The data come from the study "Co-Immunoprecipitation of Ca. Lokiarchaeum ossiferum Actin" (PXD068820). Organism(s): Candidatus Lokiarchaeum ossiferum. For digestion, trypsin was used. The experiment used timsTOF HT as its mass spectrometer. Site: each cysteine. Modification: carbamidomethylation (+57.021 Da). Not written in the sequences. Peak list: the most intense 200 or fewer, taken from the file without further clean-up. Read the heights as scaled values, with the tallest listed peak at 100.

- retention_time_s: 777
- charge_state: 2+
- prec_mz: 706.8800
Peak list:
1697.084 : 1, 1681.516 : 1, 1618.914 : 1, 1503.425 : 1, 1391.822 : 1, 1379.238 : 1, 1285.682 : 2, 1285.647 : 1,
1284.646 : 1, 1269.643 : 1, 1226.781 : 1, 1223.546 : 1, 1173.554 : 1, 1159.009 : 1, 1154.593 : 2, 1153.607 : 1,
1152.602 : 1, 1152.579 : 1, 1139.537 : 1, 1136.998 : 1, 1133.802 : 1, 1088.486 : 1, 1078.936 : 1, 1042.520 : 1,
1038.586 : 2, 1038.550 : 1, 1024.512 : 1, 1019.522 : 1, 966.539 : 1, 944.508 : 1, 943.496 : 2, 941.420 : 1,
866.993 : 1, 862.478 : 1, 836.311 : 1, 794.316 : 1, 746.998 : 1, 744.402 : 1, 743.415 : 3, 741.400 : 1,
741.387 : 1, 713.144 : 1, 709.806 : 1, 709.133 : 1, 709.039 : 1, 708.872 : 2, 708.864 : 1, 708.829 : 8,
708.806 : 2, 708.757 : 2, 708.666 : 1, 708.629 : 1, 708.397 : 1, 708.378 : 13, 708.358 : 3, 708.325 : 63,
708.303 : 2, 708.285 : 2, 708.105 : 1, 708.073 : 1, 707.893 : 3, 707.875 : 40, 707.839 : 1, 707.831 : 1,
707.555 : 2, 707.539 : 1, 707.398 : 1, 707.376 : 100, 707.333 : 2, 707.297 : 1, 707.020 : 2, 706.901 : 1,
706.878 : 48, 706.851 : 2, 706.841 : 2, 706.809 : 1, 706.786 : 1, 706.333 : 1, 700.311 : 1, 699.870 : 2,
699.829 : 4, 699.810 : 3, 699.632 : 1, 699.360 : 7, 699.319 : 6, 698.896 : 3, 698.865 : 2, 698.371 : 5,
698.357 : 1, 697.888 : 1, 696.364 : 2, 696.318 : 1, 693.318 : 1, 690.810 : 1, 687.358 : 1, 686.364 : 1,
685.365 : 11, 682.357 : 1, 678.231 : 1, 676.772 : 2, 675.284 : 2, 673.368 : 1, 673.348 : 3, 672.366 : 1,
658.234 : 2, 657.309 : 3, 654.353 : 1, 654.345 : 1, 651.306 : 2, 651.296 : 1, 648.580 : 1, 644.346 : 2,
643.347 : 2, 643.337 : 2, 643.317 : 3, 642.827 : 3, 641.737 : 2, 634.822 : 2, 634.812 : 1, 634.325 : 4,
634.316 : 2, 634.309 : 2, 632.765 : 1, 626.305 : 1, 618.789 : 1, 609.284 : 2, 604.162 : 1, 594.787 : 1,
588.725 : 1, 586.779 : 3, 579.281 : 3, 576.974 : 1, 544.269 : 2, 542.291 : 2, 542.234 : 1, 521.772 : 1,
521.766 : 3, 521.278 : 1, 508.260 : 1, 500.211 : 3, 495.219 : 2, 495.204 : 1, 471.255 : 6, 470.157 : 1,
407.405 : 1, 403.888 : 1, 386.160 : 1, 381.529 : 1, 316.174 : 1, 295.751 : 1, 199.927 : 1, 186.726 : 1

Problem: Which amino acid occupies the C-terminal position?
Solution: K = lysine.

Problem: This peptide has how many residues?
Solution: Peptide length = 13 residues.

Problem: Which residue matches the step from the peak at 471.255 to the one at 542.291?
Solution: Subtraction gives 71.036, which matches the residue mass of alanine (A) (71.037).

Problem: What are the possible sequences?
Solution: KLNDAQAPKADNK
Conf.: strong, 95%

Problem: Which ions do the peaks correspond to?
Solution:
471.255	b4
542.291	b5
634.316	y12-NH3++
634.812	y12-NH3++ isotope
634.822	y12-NH3++ isotope
642.827	y12++
654.353	y6-H2O
672.366	y6
673.368	y6 isotope
698.371	parent-NH3++
706.878	parent++
741.387	b7
743.415	y7
966.539	b9
1152.602	b11
1153.607	b11 isotope
1284.646	y12

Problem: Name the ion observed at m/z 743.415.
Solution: You are looking at y7 at m/z 743.415, which corresponds to the last 7 residues (APKADNK), charge 1+.

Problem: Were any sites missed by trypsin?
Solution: Yes, 2: after K1 and K9.

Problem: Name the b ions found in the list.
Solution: b4, b5, b7, b9 and b11.